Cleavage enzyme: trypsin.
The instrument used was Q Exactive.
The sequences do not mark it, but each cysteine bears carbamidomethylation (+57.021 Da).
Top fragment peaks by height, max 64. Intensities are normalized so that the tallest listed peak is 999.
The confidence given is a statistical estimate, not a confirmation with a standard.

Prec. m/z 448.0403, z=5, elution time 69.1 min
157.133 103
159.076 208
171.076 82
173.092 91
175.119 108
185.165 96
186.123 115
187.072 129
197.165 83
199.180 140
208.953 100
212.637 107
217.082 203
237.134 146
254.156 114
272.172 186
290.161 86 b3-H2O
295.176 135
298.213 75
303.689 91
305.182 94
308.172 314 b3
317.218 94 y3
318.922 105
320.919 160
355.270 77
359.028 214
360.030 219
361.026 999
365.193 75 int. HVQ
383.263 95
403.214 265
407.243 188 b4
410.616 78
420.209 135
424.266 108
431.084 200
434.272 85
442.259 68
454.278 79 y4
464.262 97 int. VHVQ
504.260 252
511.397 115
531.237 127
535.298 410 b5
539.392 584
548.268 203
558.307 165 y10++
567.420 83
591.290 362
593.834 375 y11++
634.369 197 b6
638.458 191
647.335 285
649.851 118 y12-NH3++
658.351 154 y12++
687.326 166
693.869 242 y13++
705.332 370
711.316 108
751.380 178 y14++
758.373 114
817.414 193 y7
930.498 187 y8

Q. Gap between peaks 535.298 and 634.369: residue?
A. Delta = 99.071; match: valine (V) (residue mass 99.068).

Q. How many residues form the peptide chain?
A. Length: 21 residues.

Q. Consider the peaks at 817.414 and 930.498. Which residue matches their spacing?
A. The separation is 113.084, consistent with leucine or isoleucine (L/I) at residue mass 113.084.

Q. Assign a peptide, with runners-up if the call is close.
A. AVHVQVTDAEAGKLESFHVAK [high]

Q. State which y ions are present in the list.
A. y3, y4, y7, y8, y10, y11, y12, y13 and y14.

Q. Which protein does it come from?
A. Electron transfer flavoprotein subunit beta (etfb-1, Q9TXI4), residues 83 to 103.